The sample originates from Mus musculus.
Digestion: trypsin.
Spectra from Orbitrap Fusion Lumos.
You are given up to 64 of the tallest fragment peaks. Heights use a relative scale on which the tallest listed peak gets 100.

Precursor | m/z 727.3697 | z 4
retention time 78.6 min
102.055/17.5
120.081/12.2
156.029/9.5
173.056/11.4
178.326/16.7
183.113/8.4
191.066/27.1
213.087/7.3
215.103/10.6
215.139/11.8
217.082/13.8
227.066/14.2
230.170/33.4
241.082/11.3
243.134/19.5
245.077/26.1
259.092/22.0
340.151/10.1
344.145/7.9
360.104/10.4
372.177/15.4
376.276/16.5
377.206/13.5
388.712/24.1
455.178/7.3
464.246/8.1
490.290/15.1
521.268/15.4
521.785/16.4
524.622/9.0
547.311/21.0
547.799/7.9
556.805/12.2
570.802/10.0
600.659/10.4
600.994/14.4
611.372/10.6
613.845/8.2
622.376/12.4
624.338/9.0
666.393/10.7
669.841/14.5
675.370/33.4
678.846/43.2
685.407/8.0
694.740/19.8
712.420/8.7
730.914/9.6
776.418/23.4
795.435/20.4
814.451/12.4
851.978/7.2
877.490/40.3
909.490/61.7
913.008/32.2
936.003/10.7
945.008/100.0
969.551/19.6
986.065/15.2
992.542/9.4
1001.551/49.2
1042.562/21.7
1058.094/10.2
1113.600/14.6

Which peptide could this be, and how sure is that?
  [+229.1629]-M[+15.9949]LGQTPTK[+229.1629]EELDAIIEEVDEDG (99%)

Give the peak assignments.
b13++ 945.008, b12++ 909.490, b14++ 1001.551, b4 675.370, whole tag 230.170, y2 191.066, b5 776.418, b3 547.311, b10++ 795.435, imm. E 102.055, internal-EEL 372.177, b2 490.290, b16-H2O++ 1113.600, b1 377.206, internal-PTK[+229.1629]EE 814.451, y2-H2O 173.056, b13-H2O++ 936.003, b8++ 666.393, b4-CH4SO 611.372, internal-DED 360.104, b15++ 1058.094, b9++ 730.914, b14-H2O++ 992.542, b5-CH4SO 712.420, internal-PTK[+229.1629]E 685.407, internal-EVD 344.145, b11++ 851.978

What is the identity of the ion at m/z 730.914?
The identity of the m/z 730.914 peak is b9++: the first 9 residues (MLGQTPTKE), charge 2+.